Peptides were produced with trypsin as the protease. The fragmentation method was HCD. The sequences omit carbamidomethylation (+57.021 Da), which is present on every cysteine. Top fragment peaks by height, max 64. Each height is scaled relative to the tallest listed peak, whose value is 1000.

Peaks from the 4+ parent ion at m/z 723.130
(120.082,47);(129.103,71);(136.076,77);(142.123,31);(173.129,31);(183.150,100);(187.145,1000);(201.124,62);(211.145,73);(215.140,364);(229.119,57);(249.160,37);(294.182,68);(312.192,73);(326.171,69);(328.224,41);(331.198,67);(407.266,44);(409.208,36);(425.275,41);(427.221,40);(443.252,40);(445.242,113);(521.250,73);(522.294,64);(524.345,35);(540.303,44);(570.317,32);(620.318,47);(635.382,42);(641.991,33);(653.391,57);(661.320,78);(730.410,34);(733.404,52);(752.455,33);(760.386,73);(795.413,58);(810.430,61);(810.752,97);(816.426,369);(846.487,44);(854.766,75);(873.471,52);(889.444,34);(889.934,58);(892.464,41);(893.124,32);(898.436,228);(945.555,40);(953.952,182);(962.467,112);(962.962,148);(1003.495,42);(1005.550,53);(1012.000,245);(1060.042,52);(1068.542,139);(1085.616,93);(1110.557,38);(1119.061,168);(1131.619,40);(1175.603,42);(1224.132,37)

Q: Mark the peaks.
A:
129.10 → y1-H2O
173.13 → int(VT-CO)
183.15 → int(PL-CO)
187.15 → a2
201.12 → int(VT)
211.15 → int(PL)
215.14 → b2
229.12 → int(LD)
294.18 → int(PLT-H2O)
312.19 → int(PLT)
326.17 → int(LDP)
328.22 → b3
331.20 → y3
425.28 → int(PLTL)
427.22 → int(DPLT)
443.25 → b4
445.24 → y4
522.29 → b5-H2O
524.35 → int(PLTLV)
540.30 → b5
635.38 → b6-H2O
653.39 → b6
661.32 → y6
760.39 → y7
816.43 → y22+++
854.77 → y23+++
873.47 → y8
892.46 → y24+++
898.44 → y16++
953.95 → y17-NH3++
962.47 → y17++
962.96 → y17++ iso1
1003.50 → y18-NH3++
1012.00 → y18++
1068.54 → y19++
1110.56 → y20-NH3++
1119.06 → y20++
1175.60 → y21++
1224.13 → y22++

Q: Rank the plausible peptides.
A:
- TILDPLTLVQGNQNEDKHLVTDNPSK (prob. 0.99)

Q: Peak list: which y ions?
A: y3, y4, y6, y7, y8, y16, y17, y18, y19, y20, y21, y22, y23 and y24.

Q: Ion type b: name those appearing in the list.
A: b2, b3, b4, b5 and b6.

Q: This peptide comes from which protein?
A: ORC ubiquitin ligase 1 (OBI1, Q5W0B1), residues 126 to 151.

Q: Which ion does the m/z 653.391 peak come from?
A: The ion b6 gives the peak at m/z 653.391; it corresponds to the first 6 residues (TILDPL), charge 1+.